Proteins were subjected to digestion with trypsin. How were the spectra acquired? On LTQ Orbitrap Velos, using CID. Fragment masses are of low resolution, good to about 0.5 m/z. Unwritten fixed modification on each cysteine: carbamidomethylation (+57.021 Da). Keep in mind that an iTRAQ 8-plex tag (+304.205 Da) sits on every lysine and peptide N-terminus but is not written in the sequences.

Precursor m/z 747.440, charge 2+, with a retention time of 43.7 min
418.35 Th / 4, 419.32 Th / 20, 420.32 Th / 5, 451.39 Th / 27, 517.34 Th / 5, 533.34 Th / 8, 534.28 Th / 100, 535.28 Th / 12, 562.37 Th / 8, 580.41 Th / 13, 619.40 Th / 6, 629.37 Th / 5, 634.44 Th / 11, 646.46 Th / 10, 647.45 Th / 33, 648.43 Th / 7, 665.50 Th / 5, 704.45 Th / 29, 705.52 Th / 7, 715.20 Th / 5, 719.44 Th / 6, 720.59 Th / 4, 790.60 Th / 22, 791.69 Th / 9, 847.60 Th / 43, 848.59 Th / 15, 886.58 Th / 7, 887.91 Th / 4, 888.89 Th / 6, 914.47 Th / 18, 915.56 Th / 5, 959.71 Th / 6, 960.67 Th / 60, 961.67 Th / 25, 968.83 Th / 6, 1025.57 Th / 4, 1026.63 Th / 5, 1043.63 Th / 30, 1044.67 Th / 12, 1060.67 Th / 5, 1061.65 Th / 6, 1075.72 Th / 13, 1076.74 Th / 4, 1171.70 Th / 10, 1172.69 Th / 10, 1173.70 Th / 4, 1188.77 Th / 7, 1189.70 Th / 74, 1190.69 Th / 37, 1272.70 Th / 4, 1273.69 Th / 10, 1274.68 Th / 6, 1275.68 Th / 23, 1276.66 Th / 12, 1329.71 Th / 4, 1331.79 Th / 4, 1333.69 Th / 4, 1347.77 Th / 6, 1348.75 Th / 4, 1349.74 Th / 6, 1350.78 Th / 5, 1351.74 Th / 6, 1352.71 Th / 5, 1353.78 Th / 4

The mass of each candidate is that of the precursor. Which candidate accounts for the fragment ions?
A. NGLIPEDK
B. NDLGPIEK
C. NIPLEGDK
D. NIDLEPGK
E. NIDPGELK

(B)

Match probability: 99%
Peak labels: 419.32 [b1], 420.32 [b1 iso1], 451.39 [y1], 517.34 [b2-NH3], 534.28 [b2], 535.28 [b2 iso1], 562.37 [y2-H2O], 580.41 [y2], 619.40 [a3], 629.37 [b3-H2O], 647.45 [b3], 648.43 [b3 iso1], 704.45 [b4], 705.52 [b4 iso1], 790.60 [y4], 791.69 [y4 iso1], 847.60 [y5], 848.59 [y5 iso1], 886.58 [a6], 914.47 [b6], 915.56 [b6 iso1], 960.67 [y6], 961.67 [y6 iso1], 1025.57 [b7-H2O], 1026.63 [b7-NH3], 1043.63 [b7], 1044.67 [b7 iso1], 1075.72 [y7], 1076.74 [y7 iso1]